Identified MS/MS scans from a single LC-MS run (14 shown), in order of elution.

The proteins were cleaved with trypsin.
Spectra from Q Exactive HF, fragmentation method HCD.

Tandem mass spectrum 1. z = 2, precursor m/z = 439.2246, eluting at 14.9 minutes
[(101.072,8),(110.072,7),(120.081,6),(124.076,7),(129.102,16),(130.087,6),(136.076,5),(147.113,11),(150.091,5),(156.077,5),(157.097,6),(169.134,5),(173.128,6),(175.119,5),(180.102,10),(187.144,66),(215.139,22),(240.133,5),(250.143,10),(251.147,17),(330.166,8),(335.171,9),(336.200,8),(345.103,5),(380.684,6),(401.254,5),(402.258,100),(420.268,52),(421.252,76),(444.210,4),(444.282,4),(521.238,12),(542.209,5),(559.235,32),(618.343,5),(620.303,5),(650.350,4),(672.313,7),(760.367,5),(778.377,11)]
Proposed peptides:
1. VGTVADGMK [0.99]
Error: -3.3 ppm; Cleavages seen: 6 of 8; Order taken from the database: A5-D6, G7-M8
Annotated peaks: 147.113 y1 +K, 335.171 y3 +GM, 521.238 y5 +AD, 620.303 y6 +V, 778.377 y8 +GT, 157.097 b2 +VG, 130.087 y1-17, 760.367 y8-18, 380.684 y8-18(2+), 240.133 b3-18, 129.102 a2

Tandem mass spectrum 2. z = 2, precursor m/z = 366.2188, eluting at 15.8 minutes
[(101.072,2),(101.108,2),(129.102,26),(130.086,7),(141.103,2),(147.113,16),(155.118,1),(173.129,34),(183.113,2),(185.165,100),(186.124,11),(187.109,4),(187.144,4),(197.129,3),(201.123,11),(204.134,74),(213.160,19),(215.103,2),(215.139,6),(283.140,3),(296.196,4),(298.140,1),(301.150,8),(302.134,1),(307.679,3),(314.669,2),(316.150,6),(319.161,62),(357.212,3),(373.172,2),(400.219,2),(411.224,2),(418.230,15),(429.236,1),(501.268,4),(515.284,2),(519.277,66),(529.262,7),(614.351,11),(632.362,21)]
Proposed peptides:
1. VLTVDGK [0.99]
Error: +0.7 ppm; Cleavages seen: 6 of 6; Order taken from the database: none
Annotated peaks: 147.113 y1 +K, 204.134 y2 +G, 319.161 y3 +D, 418.230 y4 +V, 519.277 y5 +T, 632.362 y6 +L, 213.160 b2 +VL, 129.102 y1-18, 130.086 y1-17, 186.124 y2-18, 187.109 y2-17, 301.150 y3-18, 302.134 y3-17, 400.219 y4-18, 501.268 y5-18, 614.351 y6-18, 307.679 y6-18(2+), 296.196 b3-18, 185.165 a2, 357.212 p-18(2+), 173.129 int TV-28, 183.113 int TV-18, 187.144 int LT-28, 197.129 int LT-18, 201.123 int TV, 215.103 int VD, 215.139 int LT, 298.140 int TVD-18, 316.150 int TVD, 373.172 int TVDG, 429.236 int LTVD, 101.108 imm(K)

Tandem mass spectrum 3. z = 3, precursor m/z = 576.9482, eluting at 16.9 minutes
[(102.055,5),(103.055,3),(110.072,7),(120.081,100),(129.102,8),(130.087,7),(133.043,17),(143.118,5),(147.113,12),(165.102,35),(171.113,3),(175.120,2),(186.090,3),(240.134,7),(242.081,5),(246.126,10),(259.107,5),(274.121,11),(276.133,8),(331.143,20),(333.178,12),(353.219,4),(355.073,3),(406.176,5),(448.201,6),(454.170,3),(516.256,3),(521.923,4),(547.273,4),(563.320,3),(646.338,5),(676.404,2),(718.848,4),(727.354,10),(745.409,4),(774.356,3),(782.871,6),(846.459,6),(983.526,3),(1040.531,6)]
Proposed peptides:
1. FQGGNNAGHTVVVDGEK [0.99]
Error: +0.0 ppm; Cleavages seen: 11 of 16; Order taken from the database: F1-Q2, G3-A7
Annotated peaks: 147.113 y1 +K, 333.178 y3 +GE, 448.201 y4 +D, 547.273 y5 +V, 646.338 y6 +V, 745.409 y7 +V, 846.459 y8 +T, 983.526 y9 +H, 1040.531 y10 +G, 276.133 b2 +FQ, 727.354 b15(2+), 129.102 y1-18, 130.087 y1-17, 718.848 y15-17(2+), 259.107 b2-17, 782.871 b16-18(2+), 102.055 imm(E), 110.072 imm(H), 120.081 imm(F)

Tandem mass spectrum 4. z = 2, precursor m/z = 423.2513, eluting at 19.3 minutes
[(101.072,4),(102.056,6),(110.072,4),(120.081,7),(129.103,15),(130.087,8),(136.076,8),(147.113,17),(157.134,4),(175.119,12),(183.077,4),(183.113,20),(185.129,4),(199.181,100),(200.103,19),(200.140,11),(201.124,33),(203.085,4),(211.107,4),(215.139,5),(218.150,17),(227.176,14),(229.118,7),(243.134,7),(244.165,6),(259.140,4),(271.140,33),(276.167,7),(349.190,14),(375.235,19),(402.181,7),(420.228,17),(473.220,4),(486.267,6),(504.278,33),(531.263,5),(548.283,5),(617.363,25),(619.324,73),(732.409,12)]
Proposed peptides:
1. LIAQAMAK [0.99]
Error: +4.7 ppm; Cleavages seen: 7 of 7; Order taken from the database: none
Annotated peaks: 147.113 y1 +K, 218.150 y2 +A, 349.190 y3 +M, 420.228 y4 +A, 548.283 y5 +Q, 619.324 y6 +A, 732.409 y7 +I, 227.176 b2 +LI, 129.103 y1-18, 130.087 y1-17, 200.140 y2-18, 201.124 y2-17, 531.263 y5-17, 199.181 a2, 157.134 int IA-28, 185.129 int IA, 200.103 int AQ, 203.085 int AM, 271.140 int AQA, 402.181 int AQAM, 101.072 imm(Q)

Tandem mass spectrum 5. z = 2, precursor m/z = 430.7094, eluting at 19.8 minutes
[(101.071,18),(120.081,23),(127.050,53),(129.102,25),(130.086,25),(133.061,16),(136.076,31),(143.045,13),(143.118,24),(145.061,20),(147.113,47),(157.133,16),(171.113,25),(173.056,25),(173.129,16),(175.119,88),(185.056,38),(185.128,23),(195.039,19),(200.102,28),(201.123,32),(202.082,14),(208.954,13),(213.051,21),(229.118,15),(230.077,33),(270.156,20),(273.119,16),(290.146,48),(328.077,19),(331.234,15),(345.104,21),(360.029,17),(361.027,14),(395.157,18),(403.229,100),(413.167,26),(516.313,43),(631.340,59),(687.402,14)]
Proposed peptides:
1. DNDLIDR [0.99]
Error: +0.8 ppm; Cleavages seen: 5 of 6; Order taken from the database: D1-N2
Annotated peaks: 175.119 y1 +R, 290.146 y2 +D, 403.229 y3 +I, 516.313 y4 +L, 631.340 y5 +D, 230.077 b2 +DN, 345.104 b3 +D, 273.119 y2-17, 213.051 b2-17, 328.077 b3-17, 202.082 a2, 201.123 int DL-28, 229.118 int DL

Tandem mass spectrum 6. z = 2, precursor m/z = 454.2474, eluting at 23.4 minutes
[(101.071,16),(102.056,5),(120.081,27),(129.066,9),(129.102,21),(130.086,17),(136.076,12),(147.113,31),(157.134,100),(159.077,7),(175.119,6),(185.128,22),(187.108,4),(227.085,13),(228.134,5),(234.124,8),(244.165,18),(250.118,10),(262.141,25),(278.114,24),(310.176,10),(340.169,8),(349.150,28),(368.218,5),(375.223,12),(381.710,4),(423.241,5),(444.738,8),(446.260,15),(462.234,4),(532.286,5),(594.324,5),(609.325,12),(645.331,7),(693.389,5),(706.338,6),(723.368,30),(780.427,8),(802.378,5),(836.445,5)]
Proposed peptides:
1. ALNYAIDK [0.99]
Error: -0.9 ppm; Cleavages seen: 7 of 7; Order taken from the database: none
Annotated peaks: 147.113 y1 +K, 262.141 y2 +D, 375.223 y3 +I, 446.260 y4 +A, 609.325 y5 +Y, 723.368 y6 +N, 836.445 y7 +L, 185.128 b2 +AL, 462.234 b4 +NY, 129.102 y1-18, 130.086 y1-17, 706.338 y6-17, 157.134 a2, 228.134 int LN, 250.118 int NY-28, 278.114 int NY, 349.150 int NYA, 136.076 imm(Y)

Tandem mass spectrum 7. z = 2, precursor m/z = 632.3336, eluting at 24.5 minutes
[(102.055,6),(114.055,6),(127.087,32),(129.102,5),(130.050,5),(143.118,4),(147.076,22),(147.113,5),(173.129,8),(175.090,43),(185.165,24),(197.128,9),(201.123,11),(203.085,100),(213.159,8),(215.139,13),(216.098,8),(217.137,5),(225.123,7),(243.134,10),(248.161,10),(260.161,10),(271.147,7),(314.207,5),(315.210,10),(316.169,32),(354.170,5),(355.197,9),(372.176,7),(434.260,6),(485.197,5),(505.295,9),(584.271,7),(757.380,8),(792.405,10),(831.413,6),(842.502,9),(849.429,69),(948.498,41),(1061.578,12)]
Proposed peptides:
1. AMIVGGTEASVTK [0.99]
Error: -1.1 ppm; Cleavages seen: 8 of 12; Order taken from the database: A1-M2, G6-E8, S10-V11
Annotated peaks: 147.113 y1 +K, 248.161 y2 +T, 434.260 y4 +SV, 505.295 y5 +A, 792.405 y8 +GTE, 849.429 y9 +G, 948.498 y10 +V, 1061.578 y11 +I, 203.085 b2 +AM, 316.169 b3 +I, 129.102 y1-18, 831.413 y9-18, 175.090 a2, 173.129 int VT-28, 185.165 int IV-28, 201.123 int VT, 213.159 int IV, 216.098 int GGT, 102.055 imm(E)

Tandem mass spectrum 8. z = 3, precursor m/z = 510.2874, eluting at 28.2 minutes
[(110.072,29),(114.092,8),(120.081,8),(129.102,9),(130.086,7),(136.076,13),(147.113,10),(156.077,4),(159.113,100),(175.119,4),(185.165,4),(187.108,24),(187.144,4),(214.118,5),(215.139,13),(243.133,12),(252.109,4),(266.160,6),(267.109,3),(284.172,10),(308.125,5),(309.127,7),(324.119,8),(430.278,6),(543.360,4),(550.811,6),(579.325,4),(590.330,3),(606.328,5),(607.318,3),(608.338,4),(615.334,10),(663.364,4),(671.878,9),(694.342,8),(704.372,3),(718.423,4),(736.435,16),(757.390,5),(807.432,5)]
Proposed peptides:
1. SVIEINHPLIEHK [0.99]
Error: -0.4 ppm; Cleavages seen: 6 of 12; Order taken from the database: S1-V2, I5-H7, P8-E11
Annotated peaks: 147.113 y1 +K, 284.172 y2 +H, 736.435 y6, 550.811 y9(2+) +INH, 615.334 y10(2+) +E, 671.878 y11(2+) +I, 187.108 b2 +SV, 129.102 y1-18, 130.086 y1-17, 266.160 y2-18, 718.423 y6-18, 606.328 y10-18(2+), 663.364 y11-17(2+), 159.113 a2, 215.139 int IE-28, 243.133 int IE, 252.109 int NH, 267.109 int EH, 590.330 int PLIEH, 110.072 imm(H)

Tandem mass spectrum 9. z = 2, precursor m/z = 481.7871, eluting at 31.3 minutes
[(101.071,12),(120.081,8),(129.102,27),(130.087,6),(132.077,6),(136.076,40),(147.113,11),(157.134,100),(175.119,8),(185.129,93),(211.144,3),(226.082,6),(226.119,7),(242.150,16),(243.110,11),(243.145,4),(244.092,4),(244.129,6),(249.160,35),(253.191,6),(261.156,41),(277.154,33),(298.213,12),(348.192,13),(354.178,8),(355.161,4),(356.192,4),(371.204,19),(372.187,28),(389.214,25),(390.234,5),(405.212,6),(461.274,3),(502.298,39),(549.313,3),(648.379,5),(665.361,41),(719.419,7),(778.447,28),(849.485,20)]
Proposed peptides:
1. LALYIQNK [0.99]
Error: -0.0 ppm; Cleavages seen: 7 of 7; Order taken from the database: none
Annotated peaks: 147.113 y1 +K, 261.156 y2 +N, 389.214 y3 +Q, 502.298 y4 +I, 665.361 y5 +Y, 778.447 y6 +L, 849.485 y7 +A, 185.129 b2 +LA, 298.213 b3 +L, 461.274 b4 +Y, 129.102 y1-18, 130.087 y1-17, 243.145 y2-18, 244.129 y2-17, 371.204 y3-18, 372.187 y3-17, 157.134 a2, 242.150 int IQ, 243.110 int QN, 249.160 int LY-28, 277.154 int LY, 348.192 int ALY, 356.192 int IQN, 405.212 int YIQ, 101.071 imm(Q), 136.076 imm(Y)

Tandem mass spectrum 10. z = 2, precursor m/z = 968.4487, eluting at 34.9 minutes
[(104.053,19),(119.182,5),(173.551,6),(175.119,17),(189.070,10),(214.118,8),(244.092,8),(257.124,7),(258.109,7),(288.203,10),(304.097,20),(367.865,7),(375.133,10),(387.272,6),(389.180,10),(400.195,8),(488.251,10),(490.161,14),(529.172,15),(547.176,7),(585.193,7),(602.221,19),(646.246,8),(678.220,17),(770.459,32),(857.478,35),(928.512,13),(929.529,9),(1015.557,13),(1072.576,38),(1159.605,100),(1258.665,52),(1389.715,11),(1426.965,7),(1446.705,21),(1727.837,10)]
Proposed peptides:
1. MGDADGMVSGSASPTANVLR [0.99]
Error: +0.1 ppm; Cleavages seen: 15 of 19; Order taken from the database: M1-G2, P14-N17
Annotated peaks: 175.119 y1 +R, 288.203 y2 +L, 387.272 y3 +V, 770.459 y7, 857.478 y8 +S, 928.512 y9 +A, 1015.557 y10 +S, 1072.576 y11 +G, 1159.605 y12 +S, 1258.665 y13 +V, 1389.715 y14 +M, 189.070 b2 +MG, 304.097 b3 +D, 375.133 b4 +A, 490.161 b5 +D, 547.176 b6 +G, 678.220 b7 +M, 529.172 b6-18, 214.118 int NV, 244.092 int GDA, 104.053 imm(M)

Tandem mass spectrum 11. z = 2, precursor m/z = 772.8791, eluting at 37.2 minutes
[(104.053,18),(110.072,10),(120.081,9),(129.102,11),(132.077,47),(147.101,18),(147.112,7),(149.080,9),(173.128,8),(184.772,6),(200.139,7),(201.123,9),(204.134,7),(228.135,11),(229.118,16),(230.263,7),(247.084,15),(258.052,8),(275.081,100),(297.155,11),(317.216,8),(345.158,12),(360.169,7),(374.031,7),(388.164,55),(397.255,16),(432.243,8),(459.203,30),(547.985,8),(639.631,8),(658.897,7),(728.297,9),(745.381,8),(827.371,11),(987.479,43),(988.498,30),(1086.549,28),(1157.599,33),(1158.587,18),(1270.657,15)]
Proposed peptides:
1. NC(cam)LAVGADEAFHIK [0.90]
Error: -1.1 ppm; Cleavages seen: 6 of 13; Order taken from the database: N1-C2, G6-F11, H12-I13
Annotated peaks: 147.112 y1 +K, 397.255 y3 +HI, 987.479 y9, 1086.549 y10 +V, 1157.599 y11 +A, 1270.657 y12 +L, 275.081 b2 +NC(cam), 388.164 b3 +L, 459.203 b4 +A, 129.102 y1-18, 258.052 b2-17, 247.084 a2, 360.169 a3, 228.135 int AVG, 345.158 int C(cam)LA, 110.072 imm(H), 120.081 imm(F)

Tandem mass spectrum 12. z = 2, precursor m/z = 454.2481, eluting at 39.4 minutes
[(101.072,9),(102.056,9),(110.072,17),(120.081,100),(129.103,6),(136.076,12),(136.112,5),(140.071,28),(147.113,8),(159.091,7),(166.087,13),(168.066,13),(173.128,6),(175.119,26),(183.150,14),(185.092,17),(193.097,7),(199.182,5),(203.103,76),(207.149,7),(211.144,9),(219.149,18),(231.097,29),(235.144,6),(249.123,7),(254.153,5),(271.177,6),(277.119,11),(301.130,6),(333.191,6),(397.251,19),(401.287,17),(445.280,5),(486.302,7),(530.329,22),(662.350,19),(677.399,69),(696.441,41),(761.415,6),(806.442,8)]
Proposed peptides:
1. TEFELLR [0.99]
Error: +0.6 ppm; Cleavages seen: 5 of 6; Order taken from the database: none
Annotated peaks: 175.119 y1 +R, 401.287 y3 +LL, 530.329 y4 +E, 677.399 y5 +F, 806.442 y6 +E, 231.097 b2 +TE, 271.177 y2-17, 203.103 a2, 249.123 int EF-28, 277.119 int EF, 102.056 imm(E), 120.081 imm(F)

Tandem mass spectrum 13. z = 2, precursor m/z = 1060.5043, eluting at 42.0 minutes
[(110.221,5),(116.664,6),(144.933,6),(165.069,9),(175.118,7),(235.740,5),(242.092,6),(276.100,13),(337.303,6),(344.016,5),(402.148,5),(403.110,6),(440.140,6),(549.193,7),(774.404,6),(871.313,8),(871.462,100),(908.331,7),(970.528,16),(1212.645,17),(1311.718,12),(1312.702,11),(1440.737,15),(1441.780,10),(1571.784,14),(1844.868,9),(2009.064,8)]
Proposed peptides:
1. M(ox)QSGEMEVELVPQGTLAER [0.90]
Error: +0.7 ppm; Cleavages seen: 9 of 18; Order taken from the database: M1-Q2, S3-E5, E9-L10, Q13-E18
Annotated peaks: 175.118 y1 +R, 774.404 y7, 871.462 y8 +P, 970.528 y9 +V, 1212.645 y11 +EL, 1311.718 y12 +V, 1440.737 y13 +E, 1571.784 y14 +M, 1844.868 y17 +SGE, 276.100 b2 +M(ox)Q, 549.193 b5 +SGE, 908.331 b8 +MEV, 402.148 b4-18

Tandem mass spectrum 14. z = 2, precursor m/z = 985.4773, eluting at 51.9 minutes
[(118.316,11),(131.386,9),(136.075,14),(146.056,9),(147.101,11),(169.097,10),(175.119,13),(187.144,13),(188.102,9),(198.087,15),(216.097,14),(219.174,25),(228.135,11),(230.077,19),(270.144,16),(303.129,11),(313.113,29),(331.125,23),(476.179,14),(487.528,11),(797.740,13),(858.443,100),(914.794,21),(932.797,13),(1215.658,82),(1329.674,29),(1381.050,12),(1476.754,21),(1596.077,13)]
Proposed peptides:
1. DNTYFNPFIPLMLGGDR [0.90]
Error: -0.2 ppm; Cleavages seen: 7 of 16; Order taken from the database: D1-N2, P7-I9, P10-D16
Annotated peaks: 175.119 y1 +R, 858.443 y8, 1215.658 y11 +PFI, 1329.674 y12 +N, 1476.754 y13 +F, 230.077 b2 +DN, 331.125 b3 +T, 313.113 b3-18, 476.179 b4-18, 303.129 a3, 188.102 int NT-28, 198.087 int NT-18, 216.097 int NT, 228.135 int LGG, 136.075 imm(Y)